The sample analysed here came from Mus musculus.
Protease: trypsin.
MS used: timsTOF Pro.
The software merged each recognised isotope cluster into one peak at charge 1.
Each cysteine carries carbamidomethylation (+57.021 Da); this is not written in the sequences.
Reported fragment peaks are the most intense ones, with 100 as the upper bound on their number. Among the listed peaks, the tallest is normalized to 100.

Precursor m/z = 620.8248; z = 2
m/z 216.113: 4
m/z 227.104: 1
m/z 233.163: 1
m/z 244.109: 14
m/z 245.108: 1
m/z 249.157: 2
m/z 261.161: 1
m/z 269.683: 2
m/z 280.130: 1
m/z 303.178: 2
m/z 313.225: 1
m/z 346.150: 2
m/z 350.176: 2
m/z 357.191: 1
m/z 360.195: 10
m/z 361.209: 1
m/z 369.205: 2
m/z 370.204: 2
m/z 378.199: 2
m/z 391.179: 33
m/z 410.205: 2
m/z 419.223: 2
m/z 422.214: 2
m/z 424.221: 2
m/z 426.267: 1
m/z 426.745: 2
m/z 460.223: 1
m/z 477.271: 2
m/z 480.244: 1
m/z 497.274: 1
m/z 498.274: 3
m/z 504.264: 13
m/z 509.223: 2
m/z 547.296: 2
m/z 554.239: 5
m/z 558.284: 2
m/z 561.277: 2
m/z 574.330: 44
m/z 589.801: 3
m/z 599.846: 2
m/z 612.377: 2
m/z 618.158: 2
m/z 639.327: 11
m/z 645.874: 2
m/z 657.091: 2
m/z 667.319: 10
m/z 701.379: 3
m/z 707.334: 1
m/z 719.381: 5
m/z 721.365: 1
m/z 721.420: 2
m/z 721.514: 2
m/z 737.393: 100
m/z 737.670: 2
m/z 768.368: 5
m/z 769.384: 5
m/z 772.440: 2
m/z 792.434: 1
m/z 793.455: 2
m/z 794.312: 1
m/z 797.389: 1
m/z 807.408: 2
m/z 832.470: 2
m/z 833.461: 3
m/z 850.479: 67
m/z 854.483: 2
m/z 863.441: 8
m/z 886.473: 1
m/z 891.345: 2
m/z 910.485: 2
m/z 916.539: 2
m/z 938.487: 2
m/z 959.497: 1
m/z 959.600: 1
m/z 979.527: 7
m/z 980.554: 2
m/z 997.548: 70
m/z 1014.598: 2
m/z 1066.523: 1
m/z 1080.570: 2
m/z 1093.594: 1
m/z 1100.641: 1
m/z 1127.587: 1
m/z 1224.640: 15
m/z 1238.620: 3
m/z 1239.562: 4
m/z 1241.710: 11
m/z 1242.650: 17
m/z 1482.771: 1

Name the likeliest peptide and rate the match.
GWFLYTLGQR
Assignment confidence: firm

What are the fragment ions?
* 216.11 = a2
* 233.16 = int FL-CO
* 244.11 = b2
* 261.16 = int FL
* 303.18 = y2
* 360.20 = y3
* 369.21 = y6++
* 391.18 = b3
* 424.22 = int FLY
* 504.26 = b4
* 574.33 = y5
* 639.33 = a5
* 667.32 = b5
* 719.38 = y6-H2O
* 737.39 = y6
* 768.37 = b6
* 832.47 = y7-H2O
* 833.46 = y7-NH3
* 850.48 = y7
* 863.44 = b7-H2O
* 910.49 = a8
* 938.49 = b8
* 979.53 = y8-H2O
* 997.55 = y8
* 1066.52 = b9

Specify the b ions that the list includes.
b2, b3, b4, b5, b6, b8 and b9.